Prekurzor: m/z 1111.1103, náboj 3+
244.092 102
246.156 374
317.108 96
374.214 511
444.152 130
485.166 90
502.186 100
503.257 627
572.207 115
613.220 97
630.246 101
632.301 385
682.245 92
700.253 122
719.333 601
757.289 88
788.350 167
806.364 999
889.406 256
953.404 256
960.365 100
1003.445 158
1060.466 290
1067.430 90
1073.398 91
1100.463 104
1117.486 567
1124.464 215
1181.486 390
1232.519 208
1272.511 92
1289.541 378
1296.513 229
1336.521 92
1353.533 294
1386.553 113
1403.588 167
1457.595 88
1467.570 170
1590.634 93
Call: NASNDQSGEGMLGAGTGMDANGN(deam)GGNM(ox)SSEEQAR, probability 0.90
Modified residues: deamidation on N23 and oxidation on M27
Precursor error: +1.1 ppm
Explained intensity: 86%
Bonds covered: 15 of 33
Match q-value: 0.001
Protein: Peptidoglycan-associated lipoprotein (pal, W9BFA7)
Location: 35-68
Precursor neutral mass: 3330.309 Da
Ions assigned: 246.156 is y(2); 374.214 is y(3); 503.257 is y(4); 632.301 is y(5); 719.333 is y(6); 806.364 is y(7); 953.404 is y(8); 1124.464 is y(10); 1181.486 is y(11); 1296.513 is y(12); 1353.533 is y(13); 1467.570 is y(14); 502.186 is b(5); 630.246 is b(6); 960.365 is b(10); 788.350 is y(7)-H2O; 889.406 is y(8)-CH4SO; 1003.445 is y(9)-CH4SO; 1060.466 is y(10)-CH4SO; 1117.486 is y(11)-CH4SO; 1232.519 is y(12)-CH4SO; 1289.541 is y(13)-CH4SO; 485.166 is b(5)-NH3; 613.220 is b(6)-NH3; 700.253 is b(7)-NH3; 1073.398 is b(11)-H2O; 244.092 is int. DQ; 317.108 is int. SND

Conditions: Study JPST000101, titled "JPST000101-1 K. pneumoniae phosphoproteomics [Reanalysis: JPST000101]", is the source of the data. In terms of species, the sample is from Klebsiella pneumoniae. Sample details: extract: phosphopeptide enrichment. For digestion, trypsin was used. The mass spectrometer used for acquisition was TripleTOF 5600.